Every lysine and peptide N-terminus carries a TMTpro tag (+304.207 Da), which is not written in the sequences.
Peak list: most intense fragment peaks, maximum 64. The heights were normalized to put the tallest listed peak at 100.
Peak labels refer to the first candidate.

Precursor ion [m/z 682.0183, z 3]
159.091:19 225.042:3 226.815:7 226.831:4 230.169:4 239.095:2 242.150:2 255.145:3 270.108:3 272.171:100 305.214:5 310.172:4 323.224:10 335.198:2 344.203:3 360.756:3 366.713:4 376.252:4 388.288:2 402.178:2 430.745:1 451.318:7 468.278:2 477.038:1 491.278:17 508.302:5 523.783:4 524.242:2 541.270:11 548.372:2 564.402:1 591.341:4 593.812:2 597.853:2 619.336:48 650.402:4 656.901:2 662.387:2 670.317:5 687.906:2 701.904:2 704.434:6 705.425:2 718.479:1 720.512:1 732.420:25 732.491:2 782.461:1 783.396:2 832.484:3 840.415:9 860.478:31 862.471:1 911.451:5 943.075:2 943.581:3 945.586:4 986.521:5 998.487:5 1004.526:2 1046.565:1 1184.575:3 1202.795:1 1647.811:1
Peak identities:
y2	272.171
y5	541.270
y6	670.317
y7	783.396
y8	840.415
y10	998.487
y11	1184.575
b1	376.252
b2	491.278
b3	619.336
b4	732.420
b5	860.478
b6	1046.565
y2-NH3	255.145
y5-NH3	524.242
a3	591.341
a5	832.484
internal QI	242.150
internal PGD	270.108
internal WASG	402.178
Imm-W	159.091
intact tag	305.214
Peptide call: ADQIQWASGIEPGDPR - 50% / ADQIQWSAGIEPGDPR - 35%
Different peptides fit this precursor.

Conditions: The protein sample was treated with trypsin for digestion. Run on Orbitrap Fusion Lumos.